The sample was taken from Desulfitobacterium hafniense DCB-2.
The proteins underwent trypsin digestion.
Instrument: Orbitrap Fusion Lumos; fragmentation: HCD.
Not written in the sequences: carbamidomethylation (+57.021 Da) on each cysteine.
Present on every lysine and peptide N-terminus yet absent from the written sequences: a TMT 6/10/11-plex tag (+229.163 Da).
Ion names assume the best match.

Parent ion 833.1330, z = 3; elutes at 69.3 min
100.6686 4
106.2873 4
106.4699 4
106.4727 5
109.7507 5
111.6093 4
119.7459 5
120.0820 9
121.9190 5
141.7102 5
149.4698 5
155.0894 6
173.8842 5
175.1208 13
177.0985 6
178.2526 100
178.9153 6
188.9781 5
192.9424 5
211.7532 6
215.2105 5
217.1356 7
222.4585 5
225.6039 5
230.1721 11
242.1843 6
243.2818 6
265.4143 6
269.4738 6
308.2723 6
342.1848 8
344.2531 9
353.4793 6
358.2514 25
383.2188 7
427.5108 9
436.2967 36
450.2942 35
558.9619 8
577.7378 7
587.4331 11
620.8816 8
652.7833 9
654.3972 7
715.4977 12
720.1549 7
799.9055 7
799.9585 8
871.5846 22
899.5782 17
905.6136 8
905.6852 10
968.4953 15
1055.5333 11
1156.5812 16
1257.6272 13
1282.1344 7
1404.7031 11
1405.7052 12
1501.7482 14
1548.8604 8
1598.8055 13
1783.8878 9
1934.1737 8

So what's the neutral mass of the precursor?
The expression (m/z − 1.00728) × 3 evaluates to 2496.377 Da.

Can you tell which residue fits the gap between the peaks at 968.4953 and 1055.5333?
Gap 87.0380: serine (S), residue mass 87.0320.

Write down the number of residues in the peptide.
The peptide is 18 residues long.

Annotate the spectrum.
120.08 = imm F, 175.12 = y(1), 230.17 = cleaved tag, 342.18 = PPF internal, 358.25 = b(2)^2+, 383.22 = y(3), 450.29 = b(4)^2+, 587.43 = b(1), 620.88 = b(7)^2+, 715.50 = b(2), 799.91 = y(14)^2+, 799.96 = b(11)-H2O^2+, 871.58 = a(4), 899.58 = b(4), 968.50 = y(8), 1055.53 = y(9), 1156.58 = y(10), 1257.63 = y(11), 1404.70 = y(12), 1405.71 = y(12) isotope, 1501.75 = y(13), 1598.81 = y(14)

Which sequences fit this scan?
KQPSPPFTTSSLQQEAHR
Match probability: 0.99

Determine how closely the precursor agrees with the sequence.
Calculation gives m/z 833.1236, hence an error of +11.2 ppm.

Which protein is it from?
DNA topoisomerase 1 (topA, B8FRH3), residues 248 to 265.